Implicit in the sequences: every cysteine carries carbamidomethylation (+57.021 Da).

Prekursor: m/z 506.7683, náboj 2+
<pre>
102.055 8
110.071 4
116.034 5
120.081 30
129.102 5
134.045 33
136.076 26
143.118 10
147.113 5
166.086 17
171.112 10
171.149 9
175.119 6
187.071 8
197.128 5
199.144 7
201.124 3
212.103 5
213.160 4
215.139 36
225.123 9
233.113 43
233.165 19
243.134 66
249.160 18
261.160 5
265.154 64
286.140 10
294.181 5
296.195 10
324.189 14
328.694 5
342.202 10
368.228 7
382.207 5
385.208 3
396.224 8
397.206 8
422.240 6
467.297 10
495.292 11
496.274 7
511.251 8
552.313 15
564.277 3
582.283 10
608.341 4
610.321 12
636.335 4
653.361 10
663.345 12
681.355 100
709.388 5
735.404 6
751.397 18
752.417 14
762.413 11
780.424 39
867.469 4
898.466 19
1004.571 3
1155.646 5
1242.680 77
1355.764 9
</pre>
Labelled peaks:
- 102.055: imm E
- 116.034: y1-H2O
- 134.045: y1
- 143.118: a2
- 171.112: b2
- 212.103: int GGP
- 233.113: y2
- 286.140: int GEV
- 382.207: b5
- 385.208: int GEVV
- 397.206: int PLGE
- 467.297: a6
- 495.292: b6
- 496.274: int PLGEV
- 552.313: b7
- 653.361: a8
- 663.345: b8-H2O
- 681.355: b8
- 762.413: b9-H2O
- 780.424: b9
Proposed peptide: VAGGPLGEVVD
ID confidence: 99%
Chemical formula: C44H73N11O16; Intensity explained: 37%; Cleavages seen: 7 of 10; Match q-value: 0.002; Observed mass: 1011.522 Da

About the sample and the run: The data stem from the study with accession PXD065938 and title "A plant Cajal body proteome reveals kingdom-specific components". Organism(s): Nicotiana benthamiana. Proteins were subjected to digestion with trypsin. Where isotope peaks gave a fragment's charge, it was converted to its singly charged m/z.